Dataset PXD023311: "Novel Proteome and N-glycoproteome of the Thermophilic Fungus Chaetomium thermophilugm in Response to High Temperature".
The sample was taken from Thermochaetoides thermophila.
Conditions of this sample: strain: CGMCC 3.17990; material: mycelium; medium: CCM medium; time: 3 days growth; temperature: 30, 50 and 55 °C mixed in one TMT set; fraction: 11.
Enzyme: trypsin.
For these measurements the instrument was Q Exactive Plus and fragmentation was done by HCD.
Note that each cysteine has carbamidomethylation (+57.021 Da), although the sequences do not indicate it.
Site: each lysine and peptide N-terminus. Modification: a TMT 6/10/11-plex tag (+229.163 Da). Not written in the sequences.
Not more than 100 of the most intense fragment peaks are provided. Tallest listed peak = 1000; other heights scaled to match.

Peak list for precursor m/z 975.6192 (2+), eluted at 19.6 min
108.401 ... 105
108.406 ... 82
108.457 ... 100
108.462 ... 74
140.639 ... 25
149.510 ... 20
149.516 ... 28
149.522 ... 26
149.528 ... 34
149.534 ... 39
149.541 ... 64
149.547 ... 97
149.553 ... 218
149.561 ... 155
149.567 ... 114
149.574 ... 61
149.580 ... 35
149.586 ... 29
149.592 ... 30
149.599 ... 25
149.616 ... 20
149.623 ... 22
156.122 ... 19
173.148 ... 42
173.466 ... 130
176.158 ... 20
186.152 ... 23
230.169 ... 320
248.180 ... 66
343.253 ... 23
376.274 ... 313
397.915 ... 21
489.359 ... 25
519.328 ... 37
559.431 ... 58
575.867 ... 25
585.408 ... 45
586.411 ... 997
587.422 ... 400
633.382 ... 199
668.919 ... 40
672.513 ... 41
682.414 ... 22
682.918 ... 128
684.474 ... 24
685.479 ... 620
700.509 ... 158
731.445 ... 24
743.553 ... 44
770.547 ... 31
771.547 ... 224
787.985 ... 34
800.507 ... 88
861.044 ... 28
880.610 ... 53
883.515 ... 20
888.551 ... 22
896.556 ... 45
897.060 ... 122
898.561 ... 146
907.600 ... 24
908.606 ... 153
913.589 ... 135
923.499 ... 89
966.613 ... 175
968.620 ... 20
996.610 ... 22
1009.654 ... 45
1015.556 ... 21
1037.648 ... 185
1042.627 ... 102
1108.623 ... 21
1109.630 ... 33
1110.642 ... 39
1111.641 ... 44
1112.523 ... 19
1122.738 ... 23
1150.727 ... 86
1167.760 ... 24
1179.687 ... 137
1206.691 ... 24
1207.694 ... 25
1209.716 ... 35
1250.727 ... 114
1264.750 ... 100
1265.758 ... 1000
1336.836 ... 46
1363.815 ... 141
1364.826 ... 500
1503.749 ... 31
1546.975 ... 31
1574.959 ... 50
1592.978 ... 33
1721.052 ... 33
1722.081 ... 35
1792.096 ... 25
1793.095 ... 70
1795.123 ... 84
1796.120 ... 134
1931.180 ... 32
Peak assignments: 376.274 y1 +K | 489.359 y2 +L | 586.411 y3 +P | 685.479 y4 +V | 800.507 y5 +D | 913.589 y6 +L | 1042.627 y7 +E | 1179.687 y8 +H | 1250.727 y9 +A | 1363.815 y10 +L | 682.414 y10++ | 587.422 b1 +K | 700.509 b2 +L | 771.547 b3 +A | 908.606 b4 +H | 1037.648 b5 +E | 519.328 b5++ | 1150.727 b6 +L | 575.867 b6++ | 1265.758 b7 +D | 633.382 b7++ | 1364.826 b8 +V | 682.918 b8++ | 731.445 b9++ +P | 1574.959 b10 +L | 787.985 b10++ | 896.556 y6-NH3 | 559.431 a1 | 672.513 a2 | 743.553 a3 | 880.610 a4 | 1009.654 a5 | 1122.738 a6 | 1336.836 a8 | 1546.975 a10 | 966.613 prec-H2O++ | 230.169 intact tag
Candidate: KLAHELDVPLK
Match probability: 99%
Next best: none in contention
Precursor error: -2.2 ppm
Intensity explained: 68%
Backbone bonds with an ion: 10 of 10
Protein match: Dihydrolipoyllysine-residue acetyltransferase component of pyruvate dehydrogenase complex, mitochondrial (CTHT_0032020, G0S4X6)
Location: 184-194
Organism: Chaetomium thermophilum